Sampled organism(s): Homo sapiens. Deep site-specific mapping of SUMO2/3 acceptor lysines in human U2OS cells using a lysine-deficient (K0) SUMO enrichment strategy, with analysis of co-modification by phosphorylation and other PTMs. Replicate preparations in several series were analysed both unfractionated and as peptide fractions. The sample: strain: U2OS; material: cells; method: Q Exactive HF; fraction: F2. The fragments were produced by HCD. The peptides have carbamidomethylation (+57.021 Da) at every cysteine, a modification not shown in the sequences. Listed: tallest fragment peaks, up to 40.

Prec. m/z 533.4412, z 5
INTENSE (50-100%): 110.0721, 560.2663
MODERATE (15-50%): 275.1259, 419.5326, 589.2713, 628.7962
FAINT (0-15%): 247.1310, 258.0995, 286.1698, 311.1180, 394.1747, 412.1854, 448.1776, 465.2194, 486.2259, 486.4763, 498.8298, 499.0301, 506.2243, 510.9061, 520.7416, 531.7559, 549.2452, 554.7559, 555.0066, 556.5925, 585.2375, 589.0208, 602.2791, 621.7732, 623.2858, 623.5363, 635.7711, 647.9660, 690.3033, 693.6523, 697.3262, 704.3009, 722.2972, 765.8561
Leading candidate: GDHHHHHHHHHHHHQPGIFQR selected as M+1
Posterior probability: 0.35
Close rivals: GDHHHHHHHHHHHHQ(+0.98)PGIFQR (confidence 0.15); GDHHHHHHHHHHHHQPGIFQ(+0.98)R (confidence 0.10)
Measured neutral mass: 2662.170 Da (M+1 peak)
Assigned peaks (first sequence):
immonium H: 110.07